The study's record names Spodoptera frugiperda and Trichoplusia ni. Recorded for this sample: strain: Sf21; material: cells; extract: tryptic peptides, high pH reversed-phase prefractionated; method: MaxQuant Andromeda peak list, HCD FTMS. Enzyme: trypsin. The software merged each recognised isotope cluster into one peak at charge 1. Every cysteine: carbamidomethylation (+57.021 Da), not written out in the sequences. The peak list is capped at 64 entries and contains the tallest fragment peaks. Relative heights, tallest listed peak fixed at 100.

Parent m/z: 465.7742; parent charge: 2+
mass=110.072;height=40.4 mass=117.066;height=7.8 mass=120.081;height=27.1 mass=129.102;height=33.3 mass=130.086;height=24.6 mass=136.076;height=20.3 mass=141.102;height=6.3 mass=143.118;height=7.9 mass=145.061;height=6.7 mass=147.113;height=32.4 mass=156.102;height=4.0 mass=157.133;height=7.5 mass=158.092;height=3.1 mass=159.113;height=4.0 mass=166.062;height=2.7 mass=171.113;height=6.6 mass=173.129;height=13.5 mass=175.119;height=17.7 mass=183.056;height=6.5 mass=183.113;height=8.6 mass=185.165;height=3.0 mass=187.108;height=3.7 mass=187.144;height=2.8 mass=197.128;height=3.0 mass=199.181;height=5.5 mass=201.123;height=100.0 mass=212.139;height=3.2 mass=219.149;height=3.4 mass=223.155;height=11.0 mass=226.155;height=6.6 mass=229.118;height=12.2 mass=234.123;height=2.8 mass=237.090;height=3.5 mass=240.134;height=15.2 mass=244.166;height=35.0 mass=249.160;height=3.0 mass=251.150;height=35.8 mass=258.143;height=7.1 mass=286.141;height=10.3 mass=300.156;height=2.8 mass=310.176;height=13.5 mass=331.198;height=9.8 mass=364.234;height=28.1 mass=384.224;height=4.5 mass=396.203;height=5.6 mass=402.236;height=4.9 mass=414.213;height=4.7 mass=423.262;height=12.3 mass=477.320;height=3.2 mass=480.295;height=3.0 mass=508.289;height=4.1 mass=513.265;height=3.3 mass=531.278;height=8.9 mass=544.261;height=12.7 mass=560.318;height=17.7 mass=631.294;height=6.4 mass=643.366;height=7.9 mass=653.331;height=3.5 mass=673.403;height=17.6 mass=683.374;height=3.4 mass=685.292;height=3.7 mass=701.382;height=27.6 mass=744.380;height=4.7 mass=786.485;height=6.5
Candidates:
* GSLLHLYK (prob. 0.99)
Chemical formula: C44H71N11O11
Intensity explained: 39%
Bonds covered: 6 of 7
Neutral mass: 929.534 Da
Order not shown by the fragments: G1-S2
Peak annotations:
110.072: Imm-H
117.066: a2
129.102: y1-H2O
130.086: y1-NH3
136.076: Imm-Y
145.061: b2
147.113: y1
240.134: b3-H2O
258.143: b3
310.176: y2
364.234: int. LLH
414.213: int. HLY
423.262: y3
477.320: int. LLHL
480.295: a5
508.289: b5
560.318: y4
673.403: y5
786.485: y6